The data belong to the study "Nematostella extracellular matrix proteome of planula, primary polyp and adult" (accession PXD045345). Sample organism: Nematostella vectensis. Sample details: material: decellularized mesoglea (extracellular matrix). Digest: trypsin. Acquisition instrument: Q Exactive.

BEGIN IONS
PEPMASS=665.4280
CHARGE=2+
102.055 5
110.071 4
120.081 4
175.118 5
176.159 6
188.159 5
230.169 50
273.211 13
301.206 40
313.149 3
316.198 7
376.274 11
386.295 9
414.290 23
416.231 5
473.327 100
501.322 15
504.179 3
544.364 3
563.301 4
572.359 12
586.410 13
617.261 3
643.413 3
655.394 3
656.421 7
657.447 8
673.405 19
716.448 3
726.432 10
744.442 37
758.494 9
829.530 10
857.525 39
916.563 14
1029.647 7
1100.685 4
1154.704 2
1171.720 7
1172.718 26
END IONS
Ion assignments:
- y1 +K[TMT6plex], 376.274
- y2 +P, 473.327
- y3 +L, 586.410
- y4 +A, 657.447
- y5 +T, 758.494
- y6 +A, 829.530
- y7 +S, 916.563
- y8 +I, 1029.647
- b1 +[TMT6plex]-A, 301.206
- b2 +I, 414.290
- b3 +S, 501.322
- b4 +A, 572.359
- b5 +T, 673.405
- b6 +A, 744.442
- b7 +L, 857.525
- b5-H2O, 655.394
- b6-H2O, 726.432
- a1, 273.211
- a2, 386.295
- a4, 544.364
- a6, 716.448
- prec-H2O++, 656.421
- tag ion, 230.169
Assignment: [TMT6plex]-AISATALPK[TMT6plex] (confident)
Calculated mass: 1328.8433 Da
Share of listed intensity explained: 83%
Protein: T-complex protein 1 subunit theta (NEMVEDRAFT_v1g244189, A7SBU6)
Location: 326-334
Taxon: Nematostella vectensis
Order not fixed by the main ion series: none